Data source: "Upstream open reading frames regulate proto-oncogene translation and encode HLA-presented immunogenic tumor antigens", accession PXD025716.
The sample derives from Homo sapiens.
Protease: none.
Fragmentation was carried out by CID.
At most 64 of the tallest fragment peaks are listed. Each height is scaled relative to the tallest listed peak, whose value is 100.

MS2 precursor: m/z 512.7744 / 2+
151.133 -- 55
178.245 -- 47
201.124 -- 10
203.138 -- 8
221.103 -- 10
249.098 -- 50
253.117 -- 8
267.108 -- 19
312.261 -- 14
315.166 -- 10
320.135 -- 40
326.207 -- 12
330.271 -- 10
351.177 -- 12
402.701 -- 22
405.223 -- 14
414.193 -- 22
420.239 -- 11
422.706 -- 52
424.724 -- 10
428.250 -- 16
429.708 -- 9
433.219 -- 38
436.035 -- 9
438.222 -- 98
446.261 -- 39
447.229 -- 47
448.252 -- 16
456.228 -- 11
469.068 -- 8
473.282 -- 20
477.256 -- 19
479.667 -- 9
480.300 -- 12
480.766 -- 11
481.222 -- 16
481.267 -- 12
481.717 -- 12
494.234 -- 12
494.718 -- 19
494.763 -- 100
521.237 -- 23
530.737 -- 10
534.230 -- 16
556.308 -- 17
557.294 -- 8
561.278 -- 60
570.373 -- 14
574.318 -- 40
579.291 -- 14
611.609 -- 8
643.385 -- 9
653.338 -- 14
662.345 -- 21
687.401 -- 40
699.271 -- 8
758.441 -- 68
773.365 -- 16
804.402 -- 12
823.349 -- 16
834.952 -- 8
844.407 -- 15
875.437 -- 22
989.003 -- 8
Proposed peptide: EHALQKDAL (very strong)
Mods: none
Molecular formula: C44H73N13O15
Precursor mass error: -0.6 ppm
Share of listed intensity explained: 48%
Bonds covered: 7 of 8
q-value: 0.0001
Organism: Homo sapiens
Ions assigned:
* 203.138 = y2
* 249.098 = b2-H2O
* 267.108 = b2
* 315.166 = int. KDA
* 320.135 = b3-H2O
* 402.701 = b7-H2O(2+)
* 428.250 = y4-H2O
* 433.219 = b4-H2O
* 438.222 = b8-H2O(2+)
* 446.261 = y4
* 447.229 = b8(2+)
* 448.252 = y8(2+)
* 556.308 = y5-H2O
* 557.294 = y5-NH3
* 561.278 = b5-H2O
* 574.318 = y5
* 579.291 = b5
* 687.401 = y6
* 758.441 = y7
* 804.402 = b7-H2O
* 875.437 = b8-H2O